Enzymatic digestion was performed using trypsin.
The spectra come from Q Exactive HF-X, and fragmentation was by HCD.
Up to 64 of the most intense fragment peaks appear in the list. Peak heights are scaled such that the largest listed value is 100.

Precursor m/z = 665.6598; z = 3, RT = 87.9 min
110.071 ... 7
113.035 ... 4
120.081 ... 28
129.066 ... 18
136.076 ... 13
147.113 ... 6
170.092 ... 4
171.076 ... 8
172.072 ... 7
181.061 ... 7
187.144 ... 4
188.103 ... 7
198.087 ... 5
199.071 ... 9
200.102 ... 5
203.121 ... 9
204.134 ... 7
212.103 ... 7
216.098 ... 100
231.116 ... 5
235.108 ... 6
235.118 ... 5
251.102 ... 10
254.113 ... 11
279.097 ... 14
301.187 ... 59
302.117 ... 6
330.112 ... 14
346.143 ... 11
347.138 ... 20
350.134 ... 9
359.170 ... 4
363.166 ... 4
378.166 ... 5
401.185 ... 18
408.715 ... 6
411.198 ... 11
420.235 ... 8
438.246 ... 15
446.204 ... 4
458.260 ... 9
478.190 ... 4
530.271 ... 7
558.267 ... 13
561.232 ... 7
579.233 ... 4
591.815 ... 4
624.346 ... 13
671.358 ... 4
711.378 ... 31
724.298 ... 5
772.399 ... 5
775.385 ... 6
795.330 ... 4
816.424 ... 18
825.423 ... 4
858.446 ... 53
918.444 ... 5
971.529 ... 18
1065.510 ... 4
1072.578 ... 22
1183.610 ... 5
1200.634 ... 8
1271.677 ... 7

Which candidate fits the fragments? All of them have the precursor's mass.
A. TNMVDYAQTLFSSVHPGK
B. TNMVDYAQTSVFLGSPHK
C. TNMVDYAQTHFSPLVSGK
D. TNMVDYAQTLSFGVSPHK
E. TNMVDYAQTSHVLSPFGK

Choice A, TNMVDYAQTLFSSVHPGK. The b and y ions that match come to 18 for A, 12 for B, 13 for C, 14 for D and 13 for E.

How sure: secure
Peak labels: b2 216.10 | y3 301.19 | y8 858.45 | y7 711.38 | F immonium 120.08 | y10 1072.58 | b3 347.14 | y9 971.53 | y4 438.25 | internal DY 279.10 | b3-NH3 330.11 | Y immonium 136.08 | y6 624.35 | internal SSVH 411.20 | internal MVD 346.14 | internal DY-CO 251.10 | internal MV-CO 203.12 | internal DYA 350.13 | b2-NH3 199.07 | y11 1200.63 | y4-H2O 420.24 | y12 1271.68 | H immonium 110.07 | a2 188.10 | b5 561.23 | y2 204.13 | y14^2 775.39 | internal YA 235.11 | y1 147.11 | internal HP 235.12 | y11-NH3 1183.61 | b6 724.30 | internal AQ 200.10 | internal VDY 378.17 | internal MV 231.12 | b2-H2O 198.09 | b4 446.20 | y11-H2O^2 591.82 | internal DYAQ 478.19 | internal YAQ 363.17 | b7 795.33